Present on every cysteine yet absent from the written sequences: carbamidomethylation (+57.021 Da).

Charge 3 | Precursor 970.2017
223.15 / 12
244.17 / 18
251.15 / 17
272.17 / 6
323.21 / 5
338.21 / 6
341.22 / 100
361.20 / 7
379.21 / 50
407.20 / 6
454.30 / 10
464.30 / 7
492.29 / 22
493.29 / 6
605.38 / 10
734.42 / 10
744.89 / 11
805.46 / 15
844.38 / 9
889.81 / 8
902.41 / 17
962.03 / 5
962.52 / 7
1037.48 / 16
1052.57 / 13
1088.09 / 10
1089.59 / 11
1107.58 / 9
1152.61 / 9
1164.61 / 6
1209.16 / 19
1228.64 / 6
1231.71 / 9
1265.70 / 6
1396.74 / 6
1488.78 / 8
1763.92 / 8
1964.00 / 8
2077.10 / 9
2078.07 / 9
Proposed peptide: LQHILEAPEEEIFKAEHVELVLPPK 90%
Modifications: none; Calculated monoisotopic mass: 2907.5746 Da; Intensity explained: 68%; Bonds covered: 10 of 24; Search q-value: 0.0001; Protein: Formylmethanofuran dehydrogenase, subunit E (Moth_1467, Q2RIG2); Species: Moorella thermoacetica; Residues whose order the peaks leave open: L1-Q2, P8-K14, A15-V21, P24-K25
Fragment annotation: 341.22 y3; 379.21 b3; 492.29 b4; 1209.16 y21²⁺; 244.17 y2; 251.15 internal HI; 805.46 b7; 1052.57 y18²⁺; 223.15 internal HI-CO; 1088.09 y19²⁺; 605.38 b5; 454.30 y4; 734.42 b6; 1152.61 y20²⁺; 1231.71 y11; 889.81 y23³⁺; 361.20 b3-H2O; 464.30 a4; 1265.70 y22²⁺; 323.21 y3-H2O

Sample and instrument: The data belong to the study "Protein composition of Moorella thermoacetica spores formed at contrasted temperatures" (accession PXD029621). Sample source (organism): Moorella thermoacetica ATCC 39073. Conditions of this sample: strain: ATCC 39073; material: spores; treatment: sporulation at 55 °C; medium: meat liver agar; extract: total spore protein extract. Proteins were proteolysed with trypsin. Acquired on Exactive Plus with HCD.